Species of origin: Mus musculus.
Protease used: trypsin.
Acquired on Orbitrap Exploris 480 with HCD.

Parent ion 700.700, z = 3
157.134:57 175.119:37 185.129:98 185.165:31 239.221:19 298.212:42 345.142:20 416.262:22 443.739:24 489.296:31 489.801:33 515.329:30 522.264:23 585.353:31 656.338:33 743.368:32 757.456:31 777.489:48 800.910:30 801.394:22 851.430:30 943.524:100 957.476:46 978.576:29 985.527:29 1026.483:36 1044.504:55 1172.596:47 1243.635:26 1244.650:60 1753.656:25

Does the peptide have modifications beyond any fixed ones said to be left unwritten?
None.

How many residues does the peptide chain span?
Peptide length = 18 residues.

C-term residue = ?
R, that is, arginine.

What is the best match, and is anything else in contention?
RQLEESVDSLGEELVQLR
Estimated confidence: almost certain

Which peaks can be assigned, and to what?
y8 = 943.524; b9 = 1044.504; b8 = 957.476; y1 = 175.119; b9-H2O = 1026.483; b5 = 656.338; b6 = 743.368; y6 = 757.456; y4 = 515.329; y3 = 416.262

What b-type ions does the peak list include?
b5, b6, b8 and b9.

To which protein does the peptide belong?
Kinesin-1 heavy chain (Kif5b, Q61768), residues 658 to 675.

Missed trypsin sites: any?
No cut occurred after R1, so the count is 1.

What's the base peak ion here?
You are looking at y8 at m/z 943.524, which corresponds to the last 8 residues (GEELVQLR), charge 1+.